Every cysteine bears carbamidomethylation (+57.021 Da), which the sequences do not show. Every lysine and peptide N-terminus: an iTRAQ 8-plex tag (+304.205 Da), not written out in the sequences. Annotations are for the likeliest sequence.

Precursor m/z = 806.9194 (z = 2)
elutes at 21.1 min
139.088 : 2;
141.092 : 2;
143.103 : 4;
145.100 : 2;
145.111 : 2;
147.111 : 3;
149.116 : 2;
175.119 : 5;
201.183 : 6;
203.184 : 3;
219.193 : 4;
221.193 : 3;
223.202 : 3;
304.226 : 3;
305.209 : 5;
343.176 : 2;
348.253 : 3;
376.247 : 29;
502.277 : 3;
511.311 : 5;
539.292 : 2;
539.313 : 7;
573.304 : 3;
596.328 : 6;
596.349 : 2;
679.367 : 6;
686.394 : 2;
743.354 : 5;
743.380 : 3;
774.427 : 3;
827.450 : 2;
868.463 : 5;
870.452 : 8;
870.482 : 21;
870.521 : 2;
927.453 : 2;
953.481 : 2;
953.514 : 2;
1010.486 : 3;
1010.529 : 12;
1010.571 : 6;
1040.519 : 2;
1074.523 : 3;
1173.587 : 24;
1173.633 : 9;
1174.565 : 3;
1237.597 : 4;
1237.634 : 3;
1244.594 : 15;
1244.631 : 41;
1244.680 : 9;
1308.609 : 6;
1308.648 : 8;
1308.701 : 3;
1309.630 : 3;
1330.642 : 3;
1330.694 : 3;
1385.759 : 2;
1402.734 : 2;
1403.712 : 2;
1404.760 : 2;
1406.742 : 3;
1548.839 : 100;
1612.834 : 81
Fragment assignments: {"1612.83": "prec", "376.25": "b1", "870.48": "y9", "539.31": "b2", "596.33": "b3", "679.37": "b4-CH4SO", "175.12": "y1", "511.31": "a2", "305.21": "whole tag", "1237.60": "y12", "1074.52": "y11", "348.25": "a1", "573.30": "y6", "743.38": "b4", "502.28": "y5", "686.39": "y7", "953.51": "y10-CH4SO", "343.18": "y3-NH3", "1040.52": "b7", "927.45": "b6"}
Interpretation: AYGM(+15.99)PSLAAAGQR
P(correct): 99%
Modified residues: oxidation on M4 | Calculated mass: 1611.8346 Da | Bonds covered: 8 of 12 | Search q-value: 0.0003 | Organism: Felis catus | Measured neutral mass: 1611.824 Da | Order taken from the database: P5-S6, A9-Q12

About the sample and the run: Species: Felis catus. Experimental condition: time: 7 days post-infection. The digest was prepared with trypsin. Acquired on TripleTOF 5600.